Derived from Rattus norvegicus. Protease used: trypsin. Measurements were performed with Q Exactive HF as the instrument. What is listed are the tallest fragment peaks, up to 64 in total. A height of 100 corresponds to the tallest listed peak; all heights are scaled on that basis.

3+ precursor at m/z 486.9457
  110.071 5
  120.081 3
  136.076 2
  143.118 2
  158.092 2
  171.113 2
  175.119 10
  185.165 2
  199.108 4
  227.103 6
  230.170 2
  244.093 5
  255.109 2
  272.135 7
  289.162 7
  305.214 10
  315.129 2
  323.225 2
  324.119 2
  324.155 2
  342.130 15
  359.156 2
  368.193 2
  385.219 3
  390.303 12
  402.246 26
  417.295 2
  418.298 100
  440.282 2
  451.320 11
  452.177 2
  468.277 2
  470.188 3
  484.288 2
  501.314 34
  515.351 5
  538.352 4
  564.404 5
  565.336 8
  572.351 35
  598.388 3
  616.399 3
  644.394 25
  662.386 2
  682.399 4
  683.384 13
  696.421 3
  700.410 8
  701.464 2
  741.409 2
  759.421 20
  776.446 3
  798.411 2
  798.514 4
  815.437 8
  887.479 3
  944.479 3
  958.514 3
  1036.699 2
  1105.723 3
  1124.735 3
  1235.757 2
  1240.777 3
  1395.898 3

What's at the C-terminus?
R = arginine.

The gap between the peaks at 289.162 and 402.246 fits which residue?
The distance between the peaks is 113.084, which fits the residue mass of leucine or isoleucine (L/I), 113.084.

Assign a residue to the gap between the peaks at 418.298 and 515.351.
The spacing comes out at 97.053. That corresponds to proline (P), residue mass 97.053.

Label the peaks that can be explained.
internal-AV-CO (143.12) | y1-NH3 (158.09) | internal-AV (171.11) | y1 (175.12) | internal-PE-CO (199.11) | internal-PE (227.10) | internal-DQ (244.09) | y2-NH3 (272.14) | y2 (289.16) | tag ion (305.21) | internal-DQA (315.13) | internal-PED-H2O (324.12) | internal-PED (342.13) | y3-NH3 (385.22) | a1 (390.30) | y3 (402.25) | b1 (418.30) | internal-PEDQ (470.19) | y4-NH3 (484.29) | y4 (501.31) | b2 (515.35) | y5 (572.35) | a3 (616.40) | b3 (644.39) | y6-NH3 (683.38) | y6 (700.41) | b4-H2O (741.41) | b4 (759.42) | y7-NH3 (798.41) | y7 (815.44) | b5 (887.48) | y8 (944.48) | b6 (958.51)

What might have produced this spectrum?
(tmtpro)-LPEDQAVINR
Estimated probability: 99%